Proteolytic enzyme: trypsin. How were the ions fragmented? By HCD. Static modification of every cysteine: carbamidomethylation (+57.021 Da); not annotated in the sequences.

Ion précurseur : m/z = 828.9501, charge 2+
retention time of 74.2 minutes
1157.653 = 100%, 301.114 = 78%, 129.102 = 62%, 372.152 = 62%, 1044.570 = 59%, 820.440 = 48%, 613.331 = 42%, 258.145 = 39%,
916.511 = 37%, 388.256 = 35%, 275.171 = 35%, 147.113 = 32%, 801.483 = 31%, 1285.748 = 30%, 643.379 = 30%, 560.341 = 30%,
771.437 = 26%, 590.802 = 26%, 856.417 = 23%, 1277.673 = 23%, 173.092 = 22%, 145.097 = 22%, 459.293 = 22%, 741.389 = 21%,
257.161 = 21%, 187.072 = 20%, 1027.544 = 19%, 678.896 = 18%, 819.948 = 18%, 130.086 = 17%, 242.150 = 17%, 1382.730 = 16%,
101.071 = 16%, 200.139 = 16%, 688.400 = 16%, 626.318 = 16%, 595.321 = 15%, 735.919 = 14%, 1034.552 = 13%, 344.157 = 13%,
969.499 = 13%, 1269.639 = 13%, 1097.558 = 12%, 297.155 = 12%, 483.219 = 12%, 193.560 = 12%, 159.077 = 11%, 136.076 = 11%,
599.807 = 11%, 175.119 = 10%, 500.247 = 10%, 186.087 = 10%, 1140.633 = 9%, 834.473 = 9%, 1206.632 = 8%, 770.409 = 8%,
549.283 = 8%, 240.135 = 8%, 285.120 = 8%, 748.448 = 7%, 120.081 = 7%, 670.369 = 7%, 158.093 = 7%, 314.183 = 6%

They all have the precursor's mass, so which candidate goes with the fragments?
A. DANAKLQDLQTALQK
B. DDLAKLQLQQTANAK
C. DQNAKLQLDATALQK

Pick A, DANAKLQDLQTALQK. Matched b and y fragment ions: 28 for A, 2 for B and 11 for C.

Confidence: 0.99
Annotated peaks: 101.07 [immonium Q]; 129.10 [y1-H2O]; 130.09 [y1-NH3]; 145.10 [int(TA-CO)]; 147.11 [y1]; 158.09 [int(AN-CO)]; 159.08 [a2]; 173.09 [int(TA)]; 186.09 [int(AN)]; 187.07 [b2]; 200.14 [int(AK)]; 242.15 [int(LQ)]; 257.16 [y2-H2O]; 258.15 [y2-NH3]; 275.17 [y2]; 301.11 [b3]; 314.18 [int(NAK)]; 344.16 [a4]; 372.15 [b4]; 388.26 [y3]; 459.29 [y4]; 483.22 [b5-NH3]; 500.25 [b5]; 549.28 [b10++]; 560.34 [y5]; 590.80 [b11-H2O++]; 595.32 [b6-H2O]; 599.81 [b11++]; 613.33 [b6]; 626.32 [b12-H2O++]; 643.38 [y11++]; 678.90 [y12++]; 688.40 [y6]; 735.92 [y13++]; 741.39 [b7]; 771.44 [y14++]; 801.48 [y7]; 819.95 [p-H2O++]; 820.44 [p-NH3++]; 856.42 [b8]; 916.51 [y8]; 969.50 [b9]; 1027.54 [y9-NH3]; 1044.57 [y9]; 1097.56 [b10]; 1140.63 [y10-NH3]; 1157.65 [y10]; 1269.64 [b12]; 1285.75 [y11]; 1382.73 [b13]